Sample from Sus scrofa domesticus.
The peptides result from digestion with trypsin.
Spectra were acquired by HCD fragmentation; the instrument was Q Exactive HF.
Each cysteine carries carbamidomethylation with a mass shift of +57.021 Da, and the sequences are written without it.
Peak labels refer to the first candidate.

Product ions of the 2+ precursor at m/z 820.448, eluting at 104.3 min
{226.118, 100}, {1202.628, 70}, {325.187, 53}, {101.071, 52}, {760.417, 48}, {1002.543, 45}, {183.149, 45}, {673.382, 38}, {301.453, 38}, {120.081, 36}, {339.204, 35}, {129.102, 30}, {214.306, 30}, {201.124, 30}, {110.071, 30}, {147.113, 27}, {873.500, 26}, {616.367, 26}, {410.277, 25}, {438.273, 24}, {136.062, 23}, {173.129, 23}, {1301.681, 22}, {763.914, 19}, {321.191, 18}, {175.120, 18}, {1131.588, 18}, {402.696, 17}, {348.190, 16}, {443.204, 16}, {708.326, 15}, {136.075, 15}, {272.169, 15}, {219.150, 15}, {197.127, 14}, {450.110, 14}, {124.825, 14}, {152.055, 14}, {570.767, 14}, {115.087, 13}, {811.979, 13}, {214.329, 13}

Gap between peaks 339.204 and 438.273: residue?
The peaks are 99.069 apart, matching valine (V) with residue mass 99.068.

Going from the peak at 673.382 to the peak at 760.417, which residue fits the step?
The difference is 87.035, which corresponds to serine (S), residue mass 87.032.

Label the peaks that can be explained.
147.11 (y1), 616.37 (y6), 673.38 (y7), 760.42 (y8), 873.50 (y9), 1002.54 (y10), 1131.59 (y11), 1202.63 (y12), 1301.68 (y13), 763.91 (y15^2), 339.20 (b3), 438.27 (b4), 129.10 (y1-18), 201.12 (y2-17), 321.19 (b3-18), 183.15 (a2), 410.28 (a4), 226.12 (internal PQ), 325.19 (internal PQV), 101.07 (imm Q)

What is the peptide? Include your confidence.
LPQVAEEISGPLTSAK - very high, 99%

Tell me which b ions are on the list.
b3 and b4.

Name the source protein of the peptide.
Flotillin-1 (FLOT1, Q767L6), residues 361 to 376.

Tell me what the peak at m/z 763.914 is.
Ion y15^2 is the peak at m/z 763.914: the last 15 residues (PQVAEEISGPLTSAK), charge 2+.